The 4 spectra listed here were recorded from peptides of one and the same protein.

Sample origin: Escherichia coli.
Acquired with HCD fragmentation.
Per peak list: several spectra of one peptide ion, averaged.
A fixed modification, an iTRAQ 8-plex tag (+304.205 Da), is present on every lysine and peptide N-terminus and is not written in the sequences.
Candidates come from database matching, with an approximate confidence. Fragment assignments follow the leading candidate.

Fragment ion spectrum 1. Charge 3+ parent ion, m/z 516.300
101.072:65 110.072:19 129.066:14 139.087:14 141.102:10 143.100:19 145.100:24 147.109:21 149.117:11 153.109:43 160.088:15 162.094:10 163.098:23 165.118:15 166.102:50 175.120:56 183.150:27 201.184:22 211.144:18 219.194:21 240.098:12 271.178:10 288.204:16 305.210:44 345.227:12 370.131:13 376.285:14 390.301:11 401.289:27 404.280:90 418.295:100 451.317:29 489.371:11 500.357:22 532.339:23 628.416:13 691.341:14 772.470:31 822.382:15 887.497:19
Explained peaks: 175.120 = y1, 288.204 = y2, 401.289 = y3, 500.357 = y4, 628.416 = y5, 772.470 = y7, 887.497 = y8, 404.280 = b1, 532.339 = b2, 271.178 = y2-NH3, 376.285 = a1, 101.072 = immonium Q, 305.210 = cleaved tag
ID: VQQDGSQVLLR, 99%

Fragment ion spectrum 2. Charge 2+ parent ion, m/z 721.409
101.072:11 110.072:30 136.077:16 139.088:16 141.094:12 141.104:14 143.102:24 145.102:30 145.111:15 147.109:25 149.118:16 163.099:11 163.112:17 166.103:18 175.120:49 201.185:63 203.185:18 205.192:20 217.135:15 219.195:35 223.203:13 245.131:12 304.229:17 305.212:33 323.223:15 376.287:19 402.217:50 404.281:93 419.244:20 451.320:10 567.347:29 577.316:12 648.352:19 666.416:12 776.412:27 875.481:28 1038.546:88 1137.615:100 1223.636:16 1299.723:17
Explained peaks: 175.120 = y1, 419.244 = y3, 577.316 = y5, 648.352 = y6, 776.412 = y7, 875.481 = y8, 1038.546 = y9, 404.281 = b1, 567.347 = b2, 666.416 = b3, 402.217 = y3-NH3, 376.287 = a1, 217.135 = int. PF-CO, 245.131 = int. PF, 101.072 = immonium Q, 136.077 = immonium Y, 305.212 = cleaved tag
ID: VYVQAGTPFR, 99%

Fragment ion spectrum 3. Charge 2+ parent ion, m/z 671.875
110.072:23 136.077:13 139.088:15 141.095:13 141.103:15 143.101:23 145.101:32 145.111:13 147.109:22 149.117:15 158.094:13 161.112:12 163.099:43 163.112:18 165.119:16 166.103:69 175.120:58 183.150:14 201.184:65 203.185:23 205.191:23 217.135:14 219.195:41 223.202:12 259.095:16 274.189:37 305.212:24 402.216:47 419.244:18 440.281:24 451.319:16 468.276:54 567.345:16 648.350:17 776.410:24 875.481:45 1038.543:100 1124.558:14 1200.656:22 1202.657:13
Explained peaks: 175.120 = y1, 419.244 = y3, 648.350 = y6, 776.410 = y7, 875.481 = y8, 468.276 = b1, 567.345 = b2, 158.094 = y1-NH3, 402.216 = y3-NH3, 440.281 = a1, 136.077 = immonium Y, 305.212 = cleaved tag
ID: YVQAGTPFR, 99%

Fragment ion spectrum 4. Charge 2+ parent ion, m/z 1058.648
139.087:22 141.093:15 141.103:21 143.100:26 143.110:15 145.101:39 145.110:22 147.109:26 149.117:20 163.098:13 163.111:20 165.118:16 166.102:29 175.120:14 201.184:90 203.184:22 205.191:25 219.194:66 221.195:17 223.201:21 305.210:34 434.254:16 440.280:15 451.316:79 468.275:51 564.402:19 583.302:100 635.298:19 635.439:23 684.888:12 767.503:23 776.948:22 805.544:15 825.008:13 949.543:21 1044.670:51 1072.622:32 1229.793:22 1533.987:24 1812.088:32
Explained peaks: 451.316 = y1, 564.402 = y2, 635.439 = y3, 805.544 = y5, 1044.670 = y8, 1533.987 = y10, 767.503 = y10^2+, 825.008 = y11^2+, 468.275 = b1, 583.302 = b2, 1072.622 = b4, 684.888 = b8^2+, 776.948 = b10^2+, 440.280 = a1, 305.210 = cleaved tag
ID: YN[Deamidated]GKPAAGIAIK, 99%

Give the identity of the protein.
Multidrug resistance protein MdtF (mdtF, P37637).

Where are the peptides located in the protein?
VQQDGSQVLLR (253-263), YNGKPAAGIAIK (281-292), VYVQAGTPFR (769-778), YVQAGTPFR (770-778).

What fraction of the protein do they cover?
Out of 1037 residues, 33; that is 3%.